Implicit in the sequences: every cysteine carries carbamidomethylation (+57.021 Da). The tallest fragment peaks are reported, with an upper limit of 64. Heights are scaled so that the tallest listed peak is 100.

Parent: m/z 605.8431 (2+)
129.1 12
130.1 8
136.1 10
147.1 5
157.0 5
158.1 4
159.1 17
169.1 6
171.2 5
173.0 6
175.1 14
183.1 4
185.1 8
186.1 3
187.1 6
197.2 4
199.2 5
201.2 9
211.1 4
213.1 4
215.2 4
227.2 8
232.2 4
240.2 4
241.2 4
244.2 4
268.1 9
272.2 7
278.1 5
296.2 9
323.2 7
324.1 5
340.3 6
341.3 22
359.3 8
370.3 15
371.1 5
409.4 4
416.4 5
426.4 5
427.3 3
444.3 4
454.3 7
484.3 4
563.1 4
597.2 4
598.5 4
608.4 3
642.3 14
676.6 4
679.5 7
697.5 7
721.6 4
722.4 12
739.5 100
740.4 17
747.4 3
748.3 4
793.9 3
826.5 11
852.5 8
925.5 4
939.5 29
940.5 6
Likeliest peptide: TGISLPPELQR, probability 99%
Formula: C53H91N15O17 | Cleavages seen: 7 of 10 | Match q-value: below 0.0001 | From protein: UDP-N-acetylmuramate--L-alanine ligase (murC, A0R015) | Organism: Mycolicibacterium smegmatis | Residues the ladder does not order: T1-G2, P7-E8, L9-Q10
Peak annotations: 739.5: y6 | 939.5: y8 | 341.3: b4-18 | 159.1: b2 | 740.4: y6+i | 370.3: y6(2+) | 175.1: y1 | 642.3: y5 | 722.4: y6-17 | 852.5: y7 | 359.3: b4 | 272.2: b3 | 454.3: b5-18 | 940.5: y8+i | 416.4: y3 | 444.3: a5 | 244.2: a3

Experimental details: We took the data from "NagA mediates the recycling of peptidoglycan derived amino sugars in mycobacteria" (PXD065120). Taxonomy: Mycolicibacterium smegmatis. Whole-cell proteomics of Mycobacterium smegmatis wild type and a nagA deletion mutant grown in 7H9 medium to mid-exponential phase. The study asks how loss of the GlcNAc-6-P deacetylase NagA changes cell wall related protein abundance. Sample details: material: whole cells; medium: Middlebrook 7H9; time: mid-exponential phase (OD600 0.8); genotype: wild type. Enzymatic digestion was performed using trypsin. The spectra were recorded on Orbitrap Fusion. The fragment scans are low resolution (about ±0.5 m/z).